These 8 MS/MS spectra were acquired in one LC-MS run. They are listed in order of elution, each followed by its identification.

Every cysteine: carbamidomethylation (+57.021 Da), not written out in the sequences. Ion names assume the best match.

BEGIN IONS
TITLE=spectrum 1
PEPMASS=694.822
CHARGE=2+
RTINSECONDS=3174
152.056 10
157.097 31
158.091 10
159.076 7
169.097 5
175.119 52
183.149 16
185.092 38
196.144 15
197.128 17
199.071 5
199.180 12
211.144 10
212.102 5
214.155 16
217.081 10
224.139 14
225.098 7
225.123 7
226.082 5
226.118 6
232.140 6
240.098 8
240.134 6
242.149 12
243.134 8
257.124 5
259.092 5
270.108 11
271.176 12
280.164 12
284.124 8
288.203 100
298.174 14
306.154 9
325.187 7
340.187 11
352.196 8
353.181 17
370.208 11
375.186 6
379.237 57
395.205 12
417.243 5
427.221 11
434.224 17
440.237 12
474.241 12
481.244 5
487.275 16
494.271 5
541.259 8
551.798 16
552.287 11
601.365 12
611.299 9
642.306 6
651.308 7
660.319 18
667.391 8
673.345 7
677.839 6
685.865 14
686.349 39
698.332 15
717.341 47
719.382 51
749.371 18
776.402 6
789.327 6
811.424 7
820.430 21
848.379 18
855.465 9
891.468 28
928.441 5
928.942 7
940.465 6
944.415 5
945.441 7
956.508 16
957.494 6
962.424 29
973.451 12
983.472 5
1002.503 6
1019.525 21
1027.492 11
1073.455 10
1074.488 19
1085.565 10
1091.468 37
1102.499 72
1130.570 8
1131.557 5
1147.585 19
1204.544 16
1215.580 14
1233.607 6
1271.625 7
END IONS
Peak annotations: 434.224 [y4]; 660.319 [y6 +PE]; 717.341 [y7 +G]; 848.379 [y8 +M]; 962.424 [y9 +N]; 1091.468 [y10 +E]; 1204.544 [y11 +I]; 651.308 [y12^2+ +P]; 185.092 [b2 +SP]; 298.174 [b3 +I]; 427.221 [b4 +E]; 541.259 [b5 +N]; 642.306 [y6-H2O]; 944.415 [y9-H2O]; 1073.455 [y10-H2O]; 280.164 [b3-H2O]; 157.097 [a2]; 284.124 [internal GPE]; 340.187 [internal PIE]
ID: SPIENMGPEGTEK
Conf.: 0.99
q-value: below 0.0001
Looks chimeric with: QLQQATPQVYGR, 2+, precursor 694.87. Ions: 175.119 [y1]; 232.140 [y2]; 242.149 [b2]; 370.208 [b3]; 395.205 [y3]; 494.271 [y4]; 719.382 [y6]; 820.430 [y7]; 891.468 [y8]; 1019.525 [y9]; 1147.585 [y10]

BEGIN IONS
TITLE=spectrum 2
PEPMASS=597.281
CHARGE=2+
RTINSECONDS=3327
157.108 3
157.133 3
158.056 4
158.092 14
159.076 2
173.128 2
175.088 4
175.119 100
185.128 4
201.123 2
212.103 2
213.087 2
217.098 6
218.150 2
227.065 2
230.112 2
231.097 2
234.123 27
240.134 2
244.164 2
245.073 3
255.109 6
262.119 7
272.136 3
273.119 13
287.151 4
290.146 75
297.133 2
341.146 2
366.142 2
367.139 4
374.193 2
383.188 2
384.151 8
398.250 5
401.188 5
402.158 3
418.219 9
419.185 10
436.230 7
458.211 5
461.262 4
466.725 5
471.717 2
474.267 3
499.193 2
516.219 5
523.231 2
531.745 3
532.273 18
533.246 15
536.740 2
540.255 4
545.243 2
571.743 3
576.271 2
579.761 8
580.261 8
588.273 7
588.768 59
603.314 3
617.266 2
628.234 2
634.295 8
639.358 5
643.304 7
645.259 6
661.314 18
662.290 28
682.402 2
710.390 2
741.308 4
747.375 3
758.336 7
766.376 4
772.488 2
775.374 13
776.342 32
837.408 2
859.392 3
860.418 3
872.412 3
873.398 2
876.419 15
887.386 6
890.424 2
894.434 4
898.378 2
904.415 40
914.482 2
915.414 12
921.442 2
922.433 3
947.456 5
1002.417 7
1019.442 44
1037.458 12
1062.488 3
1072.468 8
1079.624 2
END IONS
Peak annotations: 175.119 [y1 +R]; 290.146 [y2 +D]; 419.185 [y3 +E]; 532.273 [y4 +I]; 661.314 [y5 +E]; 776.342 [y6 +D]; 466.725 [y7^2+ +R]; 540.255 [y8^2+ +F]; 262.119 [b2 +NF]; 418.219 [b3 +R]; 533.246 [b4 +D]; 662.290 [b5 +E]; 775.374 [b6 +I]; 904.415 [b7 +E]; 1019.442 [b8 +D]; 157.108 [y1-H2O]; 158.092 [y1-NH3]; 272.136 [y2-H2O]; 273.119 [y2-NH3]; 402.158 [y3-NH3]; 643.304 [y5-H2O]; 915.414 [y7-NH3]; 458.211 [y7-NH3^2+]; 1062.488 [y8-NH3]; 531.745 [y8-NH3^2+]; 516.219 [b4-NH3]; 645.259 [b5-NH3]; 887.386 [b7-NH3]; 1002.417 [b8-NH3]; 234.123 [a2]; 634.295 [a5]; 747.375 [a6]; 876.419 [a7]; 588.273 [prec-H2O^2+]; 588.768 [prec-NH3^2+]
ID: NFRDEIEDR
Conf.: 0.99
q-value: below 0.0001

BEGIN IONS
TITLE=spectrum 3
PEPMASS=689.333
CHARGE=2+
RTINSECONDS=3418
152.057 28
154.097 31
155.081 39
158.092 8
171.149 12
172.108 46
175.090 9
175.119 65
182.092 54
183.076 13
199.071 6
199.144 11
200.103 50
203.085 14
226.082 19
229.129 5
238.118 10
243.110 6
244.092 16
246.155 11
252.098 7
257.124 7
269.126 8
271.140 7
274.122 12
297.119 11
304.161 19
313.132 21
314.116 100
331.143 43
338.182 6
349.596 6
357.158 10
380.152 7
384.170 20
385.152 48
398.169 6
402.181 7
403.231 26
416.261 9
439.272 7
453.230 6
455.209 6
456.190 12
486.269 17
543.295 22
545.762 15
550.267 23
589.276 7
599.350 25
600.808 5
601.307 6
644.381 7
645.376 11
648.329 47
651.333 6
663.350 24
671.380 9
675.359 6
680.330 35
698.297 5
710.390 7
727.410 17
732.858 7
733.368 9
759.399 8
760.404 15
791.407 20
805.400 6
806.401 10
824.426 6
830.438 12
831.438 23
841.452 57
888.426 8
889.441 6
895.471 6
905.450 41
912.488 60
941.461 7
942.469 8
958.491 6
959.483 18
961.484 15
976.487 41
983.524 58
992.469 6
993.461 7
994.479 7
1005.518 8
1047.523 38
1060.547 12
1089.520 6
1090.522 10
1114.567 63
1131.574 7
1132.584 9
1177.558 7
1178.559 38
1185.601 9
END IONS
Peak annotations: 175.119 [y1 +R]; 304.161 [y2 +E]; 403.231 [y3 +V]; 550.267 [y4 +M[+15.9949]]; 663.350 [y5 +L]; 791.407 [y6 +Q]; 905.450 [y7 +N]; 453.230 [y7^2+]; 976.487 [y8 +A]; 1047.523 [y9 +A]; 1178.559 [y10 +M]; 200.103 [b2 +QA]; 331.143 [b3 +M]; 402.181 [b4 +A]; 158.092 [y1-NH3]; 486.269 [y4-CH4SO]; 599.350 [y5-CH4SO]; 727.410 [y6-CH4SO]; 841.452 [y7-CH4SO]; 888.426 [y7-NH3]; 912.488 [y8-CH4SO]; 983.524 [y9-CH4SO]; 1114.567 [y10-CH4SO]; 1185.601 [y11-CH4SO]; 182.092 [b2-H2O]; 183.076 [b2-NH3]; 313.132 [b3-H2O]; 314.116 [b3-NH3]; 384.170 [b4-H2O]; 385.152 [b4-NH3]; 455.209 [b5-H2O]; 456.190 [b5-NH3]; 698.297 [b7-NH3]; 172.108 [a2]; 680.330 [prec-H2O^2+]; 175.090 [internal AM-CO]; 203.085 [internal AM]; 243.110 [internal NQ]; 257.124 [internal AAN]; 274.122 [internal AMA]
ID: QAMAANQLM[+15.9949]VER
Conf.: 0.99
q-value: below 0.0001

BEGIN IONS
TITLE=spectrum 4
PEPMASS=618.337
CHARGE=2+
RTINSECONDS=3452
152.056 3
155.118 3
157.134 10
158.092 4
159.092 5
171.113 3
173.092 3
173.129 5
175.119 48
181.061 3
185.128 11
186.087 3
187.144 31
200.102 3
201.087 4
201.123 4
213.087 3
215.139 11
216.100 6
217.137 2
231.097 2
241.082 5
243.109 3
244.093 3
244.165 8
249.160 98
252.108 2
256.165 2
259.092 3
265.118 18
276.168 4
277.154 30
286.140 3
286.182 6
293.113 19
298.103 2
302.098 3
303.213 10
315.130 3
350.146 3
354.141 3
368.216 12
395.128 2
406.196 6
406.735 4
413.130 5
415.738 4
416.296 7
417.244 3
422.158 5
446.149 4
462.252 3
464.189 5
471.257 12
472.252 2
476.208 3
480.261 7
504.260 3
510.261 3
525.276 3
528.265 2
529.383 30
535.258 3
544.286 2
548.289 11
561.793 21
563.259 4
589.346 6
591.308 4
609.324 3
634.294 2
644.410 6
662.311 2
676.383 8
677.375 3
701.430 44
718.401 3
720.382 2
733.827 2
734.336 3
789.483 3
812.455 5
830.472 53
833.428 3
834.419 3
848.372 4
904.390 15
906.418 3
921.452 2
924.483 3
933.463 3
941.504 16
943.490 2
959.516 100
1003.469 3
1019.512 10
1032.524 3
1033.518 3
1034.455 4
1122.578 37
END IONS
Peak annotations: 175.119 [y1 +R]; 303.213 [y2 +K]; 416.296 [y3 +I]; 529.383 [y4 +L]; 644.410 [y5 +D]; 701.430 [y6 +G]; 830.472 [y7 +E]; 415.738 [y7^2+]; 959.516 [y8 +E]; 480.261 [y8^2+]; 1122.578 [y9 +Y]; 561.793 [y9^2+]; 277.154 [b2 +IY]; 406.196 [b3 +E]; 933.463 [b8]; 158.092 [y1-NH3]; 812.455 [y7-H2O]; 406.735 [y7-H2O^2+]; 941.504 [y8-H2O]; 471.257 [y8-H2O^2+]; 249.160 [a2]; 609.324 [prec-H2O^2+]; 231.097 [internal EE-CO]; 241.082 [internal EE-H2O]; 259.092 [internal EE]; 265.118 [internal YE-CO]; 286.140 [internal GDL]; 293.113 [internal YE]; 302.098 [internal EGD]; 422.158 [internal YEE]
ID: IYEEGDLIKR
Conf.: 0.99
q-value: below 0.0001

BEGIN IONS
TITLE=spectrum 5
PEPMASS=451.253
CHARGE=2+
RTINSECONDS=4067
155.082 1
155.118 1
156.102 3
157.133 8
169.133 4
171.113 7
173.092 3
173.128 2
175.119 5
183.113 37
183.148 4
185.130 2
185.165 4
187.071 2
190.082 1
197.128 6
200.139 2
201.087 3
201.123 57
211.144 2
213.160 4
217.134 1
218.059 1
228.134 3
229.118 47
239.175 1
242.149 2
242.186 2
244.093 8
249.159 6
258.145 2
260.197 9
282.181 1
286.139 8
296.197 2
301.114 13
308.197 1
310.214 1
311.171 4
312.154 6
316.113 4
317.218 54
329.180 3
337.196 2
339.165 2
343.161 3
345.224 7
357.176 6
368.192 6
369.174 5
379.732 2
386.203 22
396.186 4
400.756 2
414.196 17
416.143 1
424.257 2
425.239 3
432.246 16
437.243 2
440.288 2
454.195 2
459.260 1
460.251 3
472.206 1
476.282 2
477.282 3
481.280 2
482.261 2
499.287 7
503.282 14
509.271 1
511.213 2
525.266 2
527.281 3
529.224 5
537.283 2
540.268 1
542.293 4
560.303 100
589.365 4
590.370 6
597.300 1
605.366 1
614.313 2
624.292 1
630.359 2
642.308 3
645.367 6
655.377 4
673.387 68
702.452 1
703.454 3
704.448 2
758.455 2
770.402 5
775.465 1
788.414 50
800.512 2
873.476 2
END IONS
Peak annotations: 260.197 [y2 +LK]; 317.218 [y3 +G]; 432.246 [y4 +D]; 503.282 [y5 +A]; 560.303 [y6 +G]; 673.387 [y7 +I]; 337.196 [y7^2+]; 788.414 [y8 +D]; 229.118 [b2 +LD]; 642.308 [b7]; 242.186 [y2-H2O]; 542.293 [y6-H2O]; 655.377 [y7-H2O]; 770.402 [y8-H2O]; 624.292 [b7-H2O]; 201.123 [a2]; 614.313 [a7]; 171.113 [internal IG]; 187.071 [internal AD]; 242.149 [internal IGA]; 244.093 [internal GAD]; 286.139 [internal DIG]; 301.114 [internal GADG]; 357.176 [internal DIGA]
ID: LDIGADGLK
Conf.: 0.99
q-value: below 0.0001
Looks chimeric with: YLAEDLGKDGIR, 3+, precursor 450.57. Ions: 175.119 [y1]; 345.224 [y3]; 460.251 [y4]; 645.367 [y6]; 758.455 [y7]; 873.476 [y8]

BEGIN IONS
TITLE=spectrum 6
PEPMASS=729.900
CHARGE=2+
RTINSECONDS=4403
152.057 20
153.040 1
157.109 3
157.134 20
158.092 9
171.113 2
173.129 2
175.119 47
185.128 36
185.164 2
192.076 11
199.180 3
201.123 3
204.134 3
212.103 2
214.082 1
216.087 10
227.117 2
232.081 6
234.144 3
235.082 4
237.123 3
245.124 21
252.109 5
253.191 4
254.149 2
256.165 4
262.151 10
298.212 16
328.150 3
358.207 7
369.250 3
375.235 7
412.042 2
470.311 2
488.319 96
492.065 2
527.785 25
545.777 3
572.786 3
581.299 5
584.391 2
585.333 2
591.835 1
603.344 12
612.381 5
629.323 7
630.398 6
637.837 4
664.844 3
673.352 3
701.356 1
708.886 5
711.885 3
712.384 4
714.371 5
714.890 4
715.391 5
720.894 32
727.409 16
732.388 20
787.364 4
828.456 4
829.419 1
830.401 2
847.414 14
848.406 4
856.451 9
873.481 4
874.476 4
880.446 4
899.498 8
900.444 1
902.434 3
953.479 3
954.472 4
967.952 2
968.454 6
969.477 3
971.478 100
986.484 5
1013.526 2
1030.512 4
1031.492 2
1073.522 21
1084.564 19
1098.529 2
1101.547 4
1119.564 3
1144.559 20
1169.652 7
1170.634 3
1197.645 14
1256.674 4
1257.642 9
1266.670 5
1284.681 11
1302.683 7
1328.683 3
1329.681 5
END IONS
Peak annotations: 175.119 [y1 +R]; 262.151 [y2 +S]; 375.235 [y3 +L]; 488.319 [y4 +L]; 603.344 [y5 +D]; 732.388 [y6 +E]; 847.414 [y7 +D]; 545.777 [y9^2+ +SR]; 581.299 [y10^2+ +A]; 637.837 [y11^2+ +L]; 673.352 [y12^2+ +A]; 185.128 [b2 +LA]; 298.212 [b3 +L]; 369.250 [b4 +A]; 612.381 [b6 +SR]; 727.409 [b7 +D]; 856.451 [b8 +E]; 971.478 [b9 +D]; 1084.564 [b10 +L]; 1197.645 [b11 +L]; 1284.681 [b12 +S]; 157.109 [y1-H2O]; 158.092 [y1-NH3]; 245.124 [y2-NH3]; 358.207 [y3-NH3]; 470.311 [y4-H2O]; 585.333 [y5-H2O]; 714.371 [y6-H2O]; 986.484 [y8-NH3]; 1073.522 [y9-NH3]; 1144.559 [y10-NH3]; 572.786 [y10-NH3^2+]; 1257.642 [y11-NH3]; 629.323 [y11-NH3^2+]; 1328.683 [y12-NH3]; 664.844 [y12-NH3^2+]; 1266.670 [b12-H2O]; 157.134 [a2]; 584.391 [a6]; 828.456 [a8]; 1169.652 [a11]; 720.894 [prec-H2O^2+]; 173.129 [internal LS-CO]; 201.123 [internal LS]; 256.165 [internal ALA]; 1329.681 [y12-NH3 M+1]
ID: LALASRDEDLLSR
Conf.: 0.99
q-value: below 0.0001

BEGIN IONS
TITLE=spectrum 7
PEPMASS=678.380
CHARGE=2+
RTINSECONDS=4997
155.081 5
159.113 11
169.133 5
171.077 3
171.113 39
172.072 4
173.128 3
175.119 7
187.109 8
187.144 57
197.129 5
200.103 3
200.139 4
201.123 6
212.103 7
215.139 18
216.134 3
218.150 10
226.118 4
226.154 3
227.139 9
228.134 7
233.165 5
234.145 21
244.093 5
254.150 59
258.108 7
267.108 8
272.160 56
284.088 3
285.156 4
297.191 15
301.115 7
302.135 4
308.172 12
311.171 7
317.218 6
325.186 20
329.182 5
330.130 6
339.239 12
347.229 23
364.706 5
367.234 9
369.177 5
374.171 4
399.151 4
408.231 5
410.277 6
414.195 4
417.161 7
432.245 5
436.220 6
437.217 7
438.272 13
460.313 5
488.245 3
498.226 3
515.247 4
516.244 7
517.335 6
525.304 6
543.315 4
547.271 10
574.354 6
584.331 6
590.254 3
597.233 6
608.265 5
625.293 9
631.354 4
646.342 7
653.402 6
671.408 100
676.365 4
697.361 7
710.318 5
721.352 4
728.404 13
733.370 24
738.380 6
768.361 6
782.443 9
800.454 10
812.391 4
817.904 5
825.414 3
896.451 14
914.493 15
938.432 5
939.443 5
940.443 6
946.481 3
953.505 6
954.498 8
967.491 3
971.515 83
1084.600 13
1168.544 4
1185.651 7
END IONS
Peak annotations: 234.145 [y2 +SK]; 347.229 [y3 +L]; 460.313 [y4 +I]; 517.335 [y5 +G]; 574.354 [y6 +G]; 671.408 [y7 +P]; 800.454 [y8 +E]; 914.493 [y9 +N]; 971.515 [y10 +G]; 1084.600 [y11 +I]; 1185.651 [y12 +T]; 171.113 [b2 +GI]; 272.160 [b3 +T]; 896.451 [b10]; 216.134 [y2-H2O]; 653.402 [y7-H2O]; 782.443 [y8-H2O]; 953.505 [y10-H2O]; 254.150 [b3-H2O]; 367.234 [b4-H2O]; 155.081 [internal PG]; 172.072 [internal GN]; 173.128 [internal LS-CO]; 187.144 [internal IT-CO]; 197.129 [internal IT-H2O]; 201.123 [internal LS]; 212.103 [internal PGG]; 215.139 [internal IT]; 228.134 [internal GGI]; 244.093 [internal NE]; 285.156 [internal IGN]; 301.115 [internal GNE]; 325.186 [internal PGGI]; 414.195 [internal IGNE]; 438.272 [internal PGGIL]; 525.304 [internal PGGILS]
ID: GITIGNEPGGILSK
Conf.: 0.99
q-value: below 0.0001
Looks chimeric with: VAHECILDTRPLNDEGGVSVDDVAK, 4+, precursor 678.08. Ions: 218.150 [y2]; 308.172 [b3]; 317.218 [y3]; 432.245 [y4]; 437.217 [b4]; 547.271 [y5]; 646.342 [y6]; 733.370 [y7]; 946.481 [y10]

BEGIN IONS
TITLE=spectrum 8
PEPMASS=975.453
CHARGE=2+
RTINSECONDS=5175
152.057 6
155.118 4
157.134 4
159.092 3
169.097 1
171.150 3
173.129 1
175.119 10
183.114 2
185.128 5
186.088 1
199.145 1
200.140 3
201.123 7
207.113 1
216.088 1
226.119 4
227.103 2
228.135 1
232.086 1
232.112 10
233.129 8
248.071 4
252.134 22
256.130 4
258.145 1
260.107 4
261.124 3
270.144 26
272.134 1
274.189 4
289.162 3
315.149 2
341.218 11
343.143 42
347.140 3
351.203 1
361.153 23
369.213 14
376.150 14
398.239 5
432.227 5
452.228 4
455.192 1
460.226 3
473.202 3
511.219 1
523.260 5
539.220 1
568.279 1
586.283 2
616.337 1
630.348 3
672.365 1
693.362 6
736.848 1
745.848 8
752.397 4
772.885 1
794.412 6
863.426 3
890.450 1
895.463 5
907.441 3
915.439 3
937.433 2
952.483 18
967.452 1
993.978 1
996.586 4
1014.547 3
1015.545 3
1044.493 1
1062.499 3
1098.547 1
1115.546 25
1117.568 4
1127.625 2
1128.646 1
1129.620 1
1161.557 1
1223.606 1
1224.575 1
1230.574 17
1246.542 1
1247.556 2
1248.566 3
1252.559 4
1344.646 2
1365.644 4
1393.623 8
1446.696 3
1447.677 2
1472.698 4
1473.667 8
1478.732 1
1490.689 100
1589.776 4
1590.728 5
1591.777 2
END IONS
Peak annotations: 175.119 [y1 +R]; 289.162 [y2 +N]; 452.228 [y3 +Y]; 523.260 [y4 +A]; 693.362 [y6 +GL]; 794.412 [y7 +T]; 895.463 [y8 +T]; 952.483 [y9 +G]; 1115.546 [y10 +Y]; 1230.574 [y11 +D]; 1490.689 [y13 +PY]; 745.848 [y13^2+]; 201.123 [b2 +LS]; 361.153 [b3 +C]; 460.226 [b4 +V]; 272.134 [y2-NH3]; 1473.667 [y13-NH3]; 736.848 [y13-H2O^2+]; 183.114 [b2-H2O]; 343.143 [b3-H2O]; 173.129 [a2]; 432.227 [a4]; 157.134 [internal LA-CO]; 185.128 [internal LA]; 232.112 [internal CV-CO]; 233.129 [internal PY-CO]; 248.071 [internal SC]; 260.107 [internal CV]; 261.124 [internal PY]; 347.140 [internal SCV]; 376.150 [internal PYD]
ID: LSCVPYDYGTTGLAYNR
Conf.: 0.99
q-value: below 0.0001

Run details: Organisms in this study: Alteromonas macleodii and Ruegeria pomeroyi DSS-3. Digested with trypsin. Data acquired on Orbitrap Fusion.